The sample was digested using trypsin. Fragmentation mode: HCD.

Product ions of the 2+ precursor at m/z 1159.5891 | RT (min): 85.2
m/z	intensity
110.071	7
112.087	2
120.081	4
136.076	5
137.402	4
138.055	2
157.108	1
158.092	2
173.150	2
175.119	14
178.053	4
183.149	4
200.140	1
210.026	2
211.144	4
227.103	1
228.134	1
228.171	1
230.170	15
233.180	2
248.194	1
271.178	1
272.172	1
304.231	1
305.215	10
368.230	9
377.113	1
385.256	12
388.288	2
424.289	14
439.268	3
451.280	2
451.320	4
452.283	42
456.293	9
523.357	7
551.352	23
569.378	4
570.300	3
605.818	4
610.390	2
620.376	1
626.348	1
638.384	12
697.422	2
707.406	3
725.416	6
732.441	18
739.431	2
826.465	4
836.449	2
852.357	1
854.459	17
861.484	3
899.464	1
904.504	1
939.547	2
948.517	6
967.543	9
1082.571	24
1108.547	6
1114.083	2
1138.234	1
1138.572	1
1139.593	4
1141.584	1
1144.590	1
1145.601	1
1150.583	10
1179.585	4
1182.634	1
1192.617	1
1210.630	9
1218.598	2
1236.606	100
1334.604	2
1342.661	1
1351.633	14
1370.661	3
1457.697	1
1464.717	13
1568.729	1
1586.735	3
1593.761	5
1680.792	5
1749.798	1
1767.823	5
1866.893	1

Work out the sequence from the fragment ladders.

Neutral mass 2317.164 Da (precursor m/z 1159.5891, 2+).

We read the y series from the C-terminus, starting from water plus a proton (19.018):
y1 175.119: +156.101 = R
y3 385.256: +210.137 = a gap (could be L/I + P, in either order)
y4 456.293: +71.037 = A
y5 569.378: +113.085 = L/I
y6 732.441: +163.063 = Y
y7 861.484: +129.043 = E
y8 948.517: +87.033 = S
y9 1108.547: +160.030 = C(+57.02)
y10 1179.585: +71.038 = A
y11 1236.606: +57.021 = G
y12 1351.633: +115.027 = D
y13 1464.717: +113.084 = L/I
y14 1593.761: +129.044 = E
y15 1680.792: +87.031 = S
y16 1767.823: +87.031 = S
y17 1866.893: +99.070 = V
Last y ion to MH+: 451.28 = F with the terminal +304.21

b series, N-terminal end first, starting from the mass of a proton (1.007):
b1 452.283: +451.276 = F with the terminal +304.21
b2 551.352: +99.069 = V
b3 638.384: +87.032 = S
b4 725.416: +87.032 = S
b5 854.459: +129.043 = E
b6 967.543: +113.084 = L/I
b7 1082.571: +115.028 = D
b8 1139.593: +57.022 = G
b9 1210.630: +71.037 = A
b10 1370.661: +160.031 = C(+57.02)
b11 1457.697: +87.036 = S
b12 1586.735: +129.038 = E
b13 1749.798: +163.063 = Y

So far the sequence reads (tmtpro)-FVSSELDGAC(cam)SEYLA(210.137 Da)R, with masses in place of the unread parts. Read L as L or I.

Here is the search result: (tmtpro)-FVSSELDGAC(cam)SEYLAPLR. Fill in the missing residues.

The gap of 210.137 is PL, calculated 210.137.
Whole peptide: calculated 2317.158 Da, measured 2317.164.

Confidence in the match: very strong
Peak assignments: 112.087 R-NH3 immonium; 120.081 F immonium; 136.076 Y immonium; 157.108 y1-H2O; 158.092 y1-NH3; 175.119 y1; 183.149 int. PL-CO; 211.144 int. PL; 271.178 y2-NH3; 305.215 tag ion; 368.230 y3-NH3; 377.113 int. C(cam)SE; 385.256 y3; 424.289 a1; 439.268 y4-NH3; 452.283 b1; 456.293 y4; 523.357 a2; 551.352 b2; 569.378 y5; 610.390 a3; 620.376 b3-H2O; 638.384 b3; 697.422 a4; 707.406 b4-H2O; 725.416 b4; 732.441 y6; 826.465 a5; 836.449 b5-H2O; 854.459 b5; 861.484 y7; 939.547 a6; 948.517 y8; 967.543 b6; 1082.571 b7; 1108.547 y9; 1139.593 b8; 1150.583 precursor-H2O++; 1179.585 y10; 1182.634 a9; 1192.617 b9-H2O; 1210.630 b9; 1218.598 y11-H2O; 1236.606 y11; 1334.604 y12-NH3; 1342.661 a10; 1351.633 y12; 1370.661 b10; 1457.697 b11; 1464.717 y13; 1568.729 b12-H2O; 1586.735 b12; 1593.761 y14; 1680.792 y15; 1749.798 b13; 1767.823 y16; 1866.893 y17